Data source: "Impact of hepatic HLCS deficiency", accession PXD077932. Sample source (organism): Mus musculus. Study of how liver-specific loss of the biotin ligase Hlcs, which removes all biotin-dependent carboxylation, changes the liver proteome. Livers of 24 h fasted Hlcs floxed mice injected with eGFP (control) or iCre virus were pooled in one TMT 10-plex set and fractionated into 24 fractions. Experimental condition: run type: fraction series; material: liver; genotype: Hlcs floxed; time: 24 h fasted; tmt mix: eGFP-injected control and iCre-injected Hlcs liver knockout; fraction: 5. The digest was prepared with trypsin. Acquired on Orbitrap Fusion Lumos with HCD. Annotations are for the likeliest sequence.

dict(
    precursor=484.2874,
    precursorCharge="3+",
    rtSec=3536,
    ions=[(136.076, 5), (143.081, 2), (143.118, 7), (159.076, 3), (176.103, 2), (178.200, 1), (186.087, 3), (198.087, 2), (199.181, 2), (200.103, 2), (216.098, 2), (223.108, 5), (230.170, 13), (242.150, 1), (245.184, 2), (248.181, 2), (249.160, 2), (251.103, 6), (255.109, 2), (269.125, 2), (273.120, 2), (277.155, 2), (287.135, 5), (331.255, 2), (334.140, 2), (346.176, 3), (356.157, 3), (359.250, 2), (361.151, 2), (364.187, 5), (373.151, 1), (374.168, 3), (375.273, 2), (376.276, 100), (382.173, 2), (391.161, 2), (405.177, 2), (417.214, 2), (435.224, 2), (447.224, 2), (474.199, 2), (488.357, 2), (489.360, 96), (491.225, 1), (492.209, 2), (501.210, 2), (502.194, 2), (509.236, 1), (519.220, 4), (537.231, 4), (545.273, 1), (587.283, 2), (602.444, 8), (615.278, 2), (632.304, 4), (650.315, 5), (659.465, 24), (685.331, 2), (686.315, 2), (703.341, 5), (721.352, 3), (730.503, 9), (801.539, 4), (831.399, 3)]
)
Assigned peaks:
136.076,imm Y
143.081,int AA
159.076,b2
186.087,int GQ
198.087,int QS-H2O
200.103,int AAG
216.098,int QS
223.108,int SY-CO
230.170,whole tag
242.150,int AGL
245.184,y2++
249.160,int YL-CO
251.103,int SY
255.109,int GQS-H2O
269.125,b3-H2O
273.120,int GQS
277.155,int YL
287.135,b3
346.176,int SYL-H2O
356.157,b4-H2O
359.250,y1-NH3
364.187,int SYL
374.168,b4
376.276,y1
435.224,int SYLA
489.360,y2
509.236,a5
519.220,b5-H2O
537.231,b5
602.444,y3
632.304,b6-H2O
650.315,b6
659.465,y4
703.341,b7-H2O
721.352,b7
730.503,y5
801.539,y6
831.399,b9-H2O
Peptide candidates:
- TGQSYLAAGLLK(+229.16): high
Modifications: a TMT 6/10/11-plex tag on K12; Molecular formula: C63[13C]4H112N15[15N]O19; Calculated monoisotopic mass: 1449.8394 Da; Precursor mass error: +0.7 ppm; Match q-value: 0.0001; Taxon: Mus musculus; Neutral mass: 1449.840 Da